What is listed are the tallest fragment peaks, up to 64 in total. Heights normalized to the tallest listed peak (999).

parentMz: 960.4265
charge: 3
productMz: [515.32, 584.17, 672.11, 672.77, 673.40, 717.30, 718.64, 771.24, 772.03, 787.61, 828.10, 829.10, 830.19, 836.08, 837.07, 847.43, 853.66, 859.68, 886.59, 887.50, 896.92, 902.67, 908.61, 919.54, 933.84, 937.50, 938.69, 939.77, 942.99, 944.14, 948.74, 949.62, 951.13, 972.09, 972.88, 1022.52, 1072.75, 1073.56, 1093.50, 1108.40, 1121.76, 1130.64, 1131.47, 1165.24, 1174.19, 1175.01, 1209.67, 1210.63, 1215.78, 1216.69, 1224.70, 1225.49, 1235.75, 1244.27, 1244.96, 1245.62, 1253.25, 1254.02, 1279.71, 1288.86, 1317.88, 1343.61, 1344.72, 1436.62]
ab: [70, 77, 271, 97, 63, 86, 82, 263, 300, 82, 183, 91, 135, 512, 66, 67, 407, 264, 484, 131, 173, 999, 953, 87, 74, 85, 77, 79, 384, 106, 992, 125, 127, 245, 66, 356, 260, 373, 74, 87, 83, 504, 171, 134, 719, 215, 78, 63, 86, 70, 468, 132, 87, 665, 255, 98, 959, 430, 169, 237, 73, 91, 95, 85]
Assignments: y10 (1093.50), y13 (1436.62), y14++ (787.61), y16++ (886.59), y18++ (972.09), y19++ (1022.52), y21++ (1130.64), y22++ (1174.19), y23++ (1224.70), y24++ (1253.25), y25++ (1288.86), y25+++ (859.68), y26+++ (908.61), b10 (937.50), b12 (1108.40), b13 (1209.67), b16++ (771.24), b26++ (1317.88), y22-H2O++ (1165.24), y25-H2O++ (1279.71), b6-H2O (515.32), b10-H2O (919.54), y7 or b8-H2O (717.30), b13 iso1 (1210.63)
Assignment: GVFAGTSDTTGNTPHPMDC[+57.0215]TDMVIGAAR
Match probability: 99%
Competing matches: none found
Modifications: carbamidomethylation on C19 | Chemical formula: C118H187N35O43S3 | Stretches of unproven order: G1-V2, D8-T9, G11-N12, M17-D18, C19-A26, A27-R28

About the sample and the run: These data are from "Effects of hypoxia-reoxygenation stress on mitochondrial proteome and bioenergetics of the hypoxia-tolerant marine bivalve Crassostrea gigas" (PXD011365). The sample analysed here came from Magallana gigas. Experimental condition: material: gill mitochondria; extract: phosphoprotein-enriched mitochondrial proteins. enzyme=trypsin. Fragments were measured at unit resolution, so match them within 0.5 m/z.